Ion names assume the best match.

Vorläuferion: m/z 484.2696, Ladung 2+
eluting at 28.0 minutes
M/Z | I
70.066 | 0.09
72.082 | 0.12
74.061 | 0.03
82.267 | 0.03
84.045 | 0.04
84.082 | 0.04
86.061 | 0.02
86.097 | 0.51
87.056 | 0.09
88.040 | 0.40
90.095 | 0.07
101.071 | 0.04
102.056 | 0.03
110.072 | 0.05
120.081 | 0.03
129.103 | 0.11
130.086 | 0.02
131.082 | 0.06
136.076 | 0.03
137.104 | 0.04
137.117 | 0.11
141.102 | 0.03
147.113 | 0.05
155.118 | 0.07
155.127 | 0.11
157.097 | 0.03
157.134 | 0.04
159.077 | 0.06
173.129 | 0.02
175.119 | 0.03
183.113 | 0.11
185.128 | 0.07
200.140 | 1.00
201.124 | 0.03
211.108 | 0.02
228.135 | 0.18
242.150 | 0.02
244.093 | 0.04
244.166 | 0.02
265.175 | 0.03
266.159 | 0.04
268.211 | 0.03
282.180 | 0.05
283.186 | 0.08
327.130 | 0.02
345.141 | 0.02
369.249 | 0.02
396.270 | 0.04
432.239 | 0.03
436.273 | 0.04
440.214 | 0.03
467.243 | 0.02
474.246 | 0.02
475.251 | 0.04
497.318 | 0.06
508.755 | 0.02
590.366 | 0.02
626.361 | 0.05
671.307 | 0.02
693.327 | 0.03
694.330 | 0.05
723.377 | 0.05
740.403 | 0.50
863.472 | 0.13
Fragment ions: 155.127 -> y1, 283.186 -> y2, 396.270 -> y3, 497.318 -> y4, 626.361 -> y5, 740.403 -> y6, 228.135 -> b2, 137.117 -> y1-H2O, 265.175 -> y2-H2O, 266.159 -> y2-NH3, 723.377 -> y6-NH3, 211.108 -> b2-NH3, 87.056 -> a1, 200.140 -> a2, 242.150 -> LQ internal, 244.093 -> NE internal, 327.130 -> NET-H2O internal, 345.141 -> NET internal, 74.061 -> imm. T, 84.045 -> imm. E-H2O, 86.097 -> imm. L/I, 101.071 -> imm. Q, 102.056 -> imm. E
First choice: NINETLQK[Label:13C(6)15N(2)]
Conf.: 99%
Other candidates: none
PTMs: a heavy SILAC label on K8
Chemical formula: C34[13C]6H70N10[15N]2O15
Calculated mass: 966.5226 Da
Precursor mass error: +2.2 ppm
Share of listed intensity explained: 59%
Bond coverage: 6 of 7
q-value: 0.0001
Observed mass: 966.525 Da
Order not shown by the fragments: N1-I2

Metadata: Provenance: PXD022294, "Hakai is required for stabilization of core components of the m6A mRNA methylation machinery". Sample: Drosophila melanogaster. Sample conditions: strain: S2R+; material: cells; silac mix: Hakai knockdown (heavy) vs lacZ control knockdown (light), forward. The digest was prepared with trypsin. MS2 spectra: HCD, acquired on Q Exactive Plus.